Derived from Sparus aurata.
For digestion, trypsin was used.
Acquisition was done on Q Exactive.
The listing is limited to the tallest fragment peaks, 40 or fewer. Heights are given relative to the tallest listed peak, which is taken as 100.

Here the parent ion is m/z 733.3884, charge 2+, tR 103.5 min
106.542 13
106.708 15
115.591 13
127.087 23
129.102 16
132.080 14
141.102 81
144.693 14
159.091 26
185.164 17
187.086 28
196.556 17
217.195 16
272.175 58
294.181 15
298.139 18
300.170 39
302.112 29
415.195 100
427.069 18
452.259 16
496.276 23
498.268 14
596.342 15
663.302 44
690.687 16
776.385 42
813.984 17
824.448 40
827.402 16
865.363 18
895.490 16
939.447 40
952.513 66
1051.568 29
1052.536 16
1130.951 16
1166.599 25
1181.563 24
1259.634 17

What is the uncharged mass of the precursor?
That works out to 1464.762 Da: (m/z − 1.00728) × 2.

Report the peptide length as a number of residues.
It contains 14 residues.

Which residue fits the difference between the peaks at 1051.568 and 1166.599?
The observed gap, 115.031, agrees with the residue mass of aspartate (D), 115.027.

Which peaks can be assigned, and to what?
294.181 (y2 +FK); 496.276 (y4 +TT); 824.448 (y8); 895.490 (y9 +A); 952.513 (y10 +G); 1051.568 (y11 +V); 1166.599 (y12 +D); 300.170 (b2 +LW); 415.195 (b3 +D); 129.102 (y1-H2O); 272.175 (a2); 302.112 (internal WD); 159.091 (imm(W))

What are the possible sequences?
LWDVGAGTAVTTFK - 99%

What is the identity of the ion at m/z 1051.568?
At m/z 1051.568: y11, corresponding to the last 11 residues (VGAGTAVTTFK), charge 1+.

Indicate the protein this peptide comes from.
WD repeat domain 1 (WDR1, A0A671UFB5), residues 261 to 274.

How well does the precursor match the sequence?
m/z calculated: 733.3879. Resulting error: +0.7 ppm.

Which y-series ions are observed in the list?
y2, y4, y8, y9, y10, y11 and y12.